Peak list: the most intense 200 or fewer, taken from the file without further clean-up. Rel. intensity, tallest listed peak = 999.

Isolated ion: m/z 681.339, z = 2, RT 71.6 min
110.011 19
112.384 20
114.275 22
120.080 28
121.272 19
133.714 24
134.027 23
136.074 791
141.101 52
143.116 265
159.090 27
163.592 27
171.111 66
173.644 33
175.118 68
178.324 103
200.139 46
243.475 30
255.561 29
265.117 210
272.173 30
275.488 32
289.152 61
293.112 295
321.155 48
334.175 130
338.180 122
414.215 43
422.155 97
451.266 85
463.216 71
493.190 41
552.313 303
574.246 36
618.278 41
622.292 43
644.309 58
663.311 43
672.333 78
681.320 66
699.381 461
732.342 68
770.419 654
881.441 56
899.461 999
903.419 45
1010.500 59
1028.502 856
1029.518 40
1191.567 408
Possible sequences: {"GLYEEAFTLYR": "99%"}
Molecular formula: C64H92N14O19 | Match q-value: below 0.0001 | Observed mass: 1360.663 Da | Cleavage: one end was not made by the enzyme | Order taken from the database: G1-L2
Explained peaks: imm(F) (120.080), imm(Y) (136.074), a2 (143.116), b2 (171.111), y1 (175.118), int. YE-CO (265.117), int. YE (293.112), y2-NH3 (321.155), b3 (334.175), y2 (338.180), int. YEE (422.155), y3 (451.266), b4 (463.216), int. YEEA (493.190), y4 (552.313), b5-H2O (574.246), y10-NH3^2 (644.309), precursor-H2O^2 (672.333), y5 (699.381), y6 (770.419), y7-H2O (881.441), y7 (899.461), y8-H2O (1010.500), y8 (1028.502), y9 (1191.567)

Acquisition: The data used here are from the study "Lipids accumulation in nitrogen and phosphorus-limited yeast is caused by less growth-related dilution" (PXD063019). The study's record names Yarrowia lipolytica and Rhodotorula toruloides. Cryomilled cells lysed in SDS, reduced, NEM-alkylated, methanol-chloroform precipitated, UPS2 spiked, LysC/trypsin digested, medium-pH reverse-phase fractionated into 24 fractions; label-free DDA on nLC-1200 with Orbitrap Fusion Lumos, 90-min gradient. The digesting enzyme was trypsin. MS/MS fragmentation: HCD.